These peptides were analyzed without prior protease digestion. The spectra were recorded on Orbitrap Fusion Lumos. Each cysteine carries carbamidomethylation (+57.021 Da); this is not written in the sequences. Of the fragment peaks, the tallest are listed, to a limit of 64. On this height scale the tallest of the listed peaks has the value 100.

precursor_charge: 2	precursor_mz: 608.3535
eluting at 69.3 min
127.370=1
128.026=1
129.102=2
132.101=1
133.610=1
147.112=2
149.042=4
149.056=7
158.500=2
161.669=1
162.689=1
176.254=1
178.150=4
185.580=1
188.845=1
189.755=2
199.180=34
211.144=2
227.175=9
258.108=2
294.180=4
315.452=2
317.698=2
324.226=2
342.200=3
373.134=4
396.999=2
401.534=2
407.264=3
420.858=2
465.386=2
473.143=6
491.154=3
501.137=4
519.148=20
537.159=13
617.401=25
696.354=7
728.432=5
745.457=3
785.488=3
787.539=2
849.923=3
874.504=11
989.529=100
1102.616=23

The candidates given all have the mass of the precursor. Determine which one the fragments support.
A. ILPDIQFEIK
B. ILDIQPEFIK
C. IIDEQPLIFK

Select C (IIDEQPLIFK).

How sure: 0.99
Peaks accounted for:
y1-H2O: 129.10
y1: 147.11
a2: 199.18
internal PL: 211.14
b2: 227.18
internal EQ: 258.11
y2: 294.18
internal PLI: 324.23
b3: 342.20
internal DEQ: 373.13
y3: 407.26
y5: 617.40
b6: 696.35
y6-NH3: 728.43
y6: 745.46
y7: 874.50
y8: 989.53
y9: 1102.62